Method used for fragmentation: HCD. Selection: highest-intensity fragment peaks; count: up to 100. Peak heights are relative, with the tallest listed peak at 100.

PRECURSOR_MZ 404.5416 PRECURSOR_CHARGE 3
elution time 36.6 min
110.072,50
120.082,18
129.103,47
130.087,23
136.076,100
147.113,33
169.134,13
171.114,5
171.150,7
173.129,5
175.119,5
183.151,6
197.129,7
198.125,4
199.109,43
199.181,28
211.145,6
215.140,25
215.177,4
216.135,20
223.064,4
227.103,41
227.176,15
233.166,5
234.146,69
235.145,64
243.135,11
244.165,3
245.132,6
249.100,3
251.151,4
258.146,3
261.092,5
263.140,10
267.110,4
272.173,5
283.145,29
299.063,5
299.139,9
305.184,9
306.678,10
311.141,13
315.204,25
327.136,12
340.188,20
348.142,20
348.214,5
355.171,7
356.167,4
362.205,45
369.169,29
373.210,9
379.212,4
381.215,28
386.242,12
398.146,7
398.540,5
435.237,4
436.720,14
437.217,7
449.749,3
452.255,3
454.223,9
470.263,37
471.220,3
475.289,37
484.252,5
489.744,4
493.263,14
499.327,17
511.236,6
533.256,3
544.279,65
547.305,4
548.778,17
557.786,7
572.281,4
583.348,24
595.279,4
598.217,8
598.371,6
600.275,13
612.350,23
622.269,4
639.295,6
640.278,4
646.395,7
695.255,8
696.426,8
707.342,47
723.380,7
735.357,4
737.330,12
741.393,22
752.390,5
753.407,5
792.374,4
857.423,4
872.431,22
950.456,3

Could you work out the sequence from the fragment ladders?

Precursor at m/z 404.5416 and 3+, hence neutral mass 1210.603 Da.

From the C-terminus, the y series, with water plus one proton (19.018) as its origin:
y1 147.113: +128.095 = K
y2 234.146: +87.033 = S
y3 305.184: +71.038 = A
y4 362.205: +57.021 = G
y5 475.289: +113.084 = L/I
y6 612.350: +137.061 = H
y7 741.393: +129.043 = tentatively E
y8 872.431: +131.038 = M
From the final y ion to the whole peptide (MH+): 339.18 = a gap that this step does not resolve

b series, read from the N-terminus, starting from a proton (1.007):
b2 227.103: +226.096 = a gap that may be E + P (this step gives no order)
b3 340.188: +113.085 = L/I
b5 600.275: +260.087 = a gap that may be E + M (this step gives no order)
b6 737.330: +137.055 = H

Reading, N- to C-terminus: (226.096 Da)LM(129.043 Da)HLGASK (unresolved stretches are given as masses). L = Leu or Ile.

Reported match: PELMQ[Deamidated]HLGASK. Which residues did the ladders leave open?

PE accounts for the 226.096 gap (calc. 226.095).
Q[Deamidated] accounts for the 129.043 gap (calc. 129.043).
The peptide's calculated mass is 1210.602 Da.

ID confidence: 0.99
Peak identities: 234.146 [y2]; 110.072 [H immonium]; 129.103 [y1-H2O]; 362.205 [y4]; 199.109 [a2]; 227.103 [b2]; 475.289 [y5]; 147.113 [y1]; 369.169 [b6 2+]; 215.140 [EL-CO internal]; 612.350 [y6]; 130.087 [y1-NH3]; 741.393 [y7]; 872.431 [y8]; 216.135 [y2-H2O]; 340.188 [b3]; 548.778 [y10-H2O 2+]; 493.263 [y9 2+]; 436.720 [y8 2+]; 600.275 [b5]; 737.330 [b6]; 243.135 [EL internal]; 306.678 [y6 2+]; 305.184 [y3]; 454.223 [b8 2+]; 723.380 [y7-H2O]; 557.786 [y10 2+]; 437.217 [Q[Deamidated]HLG internal]; 511.236 [LMQ[Deamidated]H internal]; 245.132 [LM internal]; 261.092 [MQ[Deamidated] internal]; 171.114 [LG internal]; 484.252 [y9-H2O 2+]; 398.540 [precursor-H2O 3+]; 267.110 [Q[Deamidated]H internal]; 572.281 [a5]; 489.744 [b9 2+]; 251.151 [HL internal]; 379.212 [HLGA internal]; 533.256 [b10 2+]